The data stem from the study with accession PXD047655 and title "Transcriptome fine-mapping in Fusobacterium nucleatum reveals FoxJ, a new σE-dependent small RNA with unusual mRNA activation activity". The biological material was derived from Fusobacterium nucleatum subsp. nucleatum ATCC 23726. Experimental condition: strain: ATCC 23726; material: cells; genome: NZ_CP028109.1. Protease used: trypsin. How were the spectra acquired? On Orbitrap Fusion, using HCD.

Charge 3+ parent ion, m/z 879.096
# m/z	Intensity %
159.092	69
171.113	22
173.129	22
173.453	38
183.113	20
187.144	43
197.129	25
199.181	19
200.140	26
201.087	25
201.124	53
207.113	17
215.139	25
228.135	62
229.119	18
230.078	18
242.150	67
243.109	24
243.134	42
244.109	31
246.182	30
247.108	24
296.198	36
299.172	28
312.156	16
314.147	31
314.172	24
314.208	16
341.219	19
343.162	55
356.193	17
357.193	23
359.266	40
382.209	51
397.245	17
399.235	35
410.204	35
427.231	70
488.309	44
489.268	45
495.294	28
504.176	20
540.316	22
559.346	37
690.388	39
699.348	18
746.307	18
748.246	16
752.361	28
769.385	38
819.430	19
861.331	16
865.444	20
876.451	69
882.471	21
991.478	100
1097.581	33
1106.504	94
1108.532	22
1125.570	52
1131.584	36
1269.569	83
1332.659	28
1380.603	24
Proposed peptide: AGANIINDIWGLQYDN[+0.9840]GEMAELVK
Est. probability: 0.99
Chemical formula: C116H179N29O39S
Monoisotopic mass: 2634.2636 Da
Share of listed intensity explained: 73%
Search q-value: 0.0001
Protein match: Dihydropteroate synthase (folP, D5RF44)
Position in protein: 111-134
Species: Fusobacterium nucleatum
Neutral mass: 2634.266 Da
Fragment annotation: y2 at 246.182, y3 at 359.266, y4 at 488.309, y5 at 559.346, y6 at 690.388, y7 at 819.430, y8 at 876.451, y9 at 991.478, y10 at 1106.504, y11 at 1269.569, b4 at 314.147, b5 at 427.231, b6 at 540.316, b8 at 769.385, b9 at 882.471, b11 at 1125.570, y12-NH3 at 1380.603, b5-NH3 at 410.204, b8-NH3 at 752.361, b9-NH3 at 865.444, a5 at 399.235, a11 at 1097.581, int. GL at 171.113, int. NI-CO at 200.140, int. AE at 201.087, int. DI-CO at 201.124, int. EL-CO at 215.139, int. NI at 228.135, int. DI at 229.119, int. ND at 230.078, int. LQ at 242.150, int. GAN at 243.109, int. EL at 243.134, int. WG at 244.109, int. ANI at 299.172, int. AEL at 314.172, int. NII at 341.219, int. IND at 343.162, int. GANI at 356.193, int. IWG at 357.193, immonium W at 159.092